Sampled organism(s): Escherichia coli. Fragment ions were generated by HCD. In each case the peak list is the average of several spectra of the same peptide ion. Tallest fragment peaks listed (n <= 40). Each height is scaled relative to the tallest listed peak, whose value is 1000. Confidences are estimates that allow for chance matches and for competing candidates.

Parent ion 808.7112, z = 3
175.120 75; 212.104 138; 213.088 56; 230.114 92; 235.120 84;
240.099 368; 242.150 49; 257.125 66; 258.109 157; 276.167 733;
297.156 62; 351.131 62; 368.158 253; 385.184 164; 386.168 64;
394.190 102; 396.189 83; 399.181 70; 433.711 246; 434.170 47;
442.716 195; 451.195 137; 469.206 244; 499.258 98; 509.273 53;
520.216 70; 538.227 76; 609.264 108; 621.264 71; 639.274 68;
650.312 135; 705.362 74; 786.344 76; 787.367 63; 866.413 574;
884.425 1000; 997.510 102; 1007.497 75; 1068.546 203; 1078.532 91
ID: EQQTST[Phospho]FLGNGIAIPHGTTDTR [40%] / EQQTS[Phospho]TFLGNGIAIPHGTTDTR [40%] / EQQT[Phospho]STFLGNGIAIPHGTTDTR [15%]
Too few site-determining ions to place the modification firmly.
Protein: Multiphosphoryl transfer protein (fruB, P69811)
Ions assigned (first sequence): y1 at 175.120 | a2 at 230.114 | int PH at 235.120 | b2-H2O at 240.099 | int GIA at 242.150 | int QQ at 257.125 | b2 at 258.109 | y2 at 276.167 | b3-H2O at 368.158 | y7-H2O++ at 385.184 | b3 at 386.168 | y7++ at 394.190 | y8-H2O++ at 433.711 | y8++ at 442.716 | b4-H2O at 469.206 | y9++ at 499.258 | int PHGTTD at 609.264 | y6 at 650.312 | y14++ at 705.362 | y7 at 787.367 | y8-H2O at 866.413 | y8 at 884.425 | y9 at 997.510 | y10 at 1068.546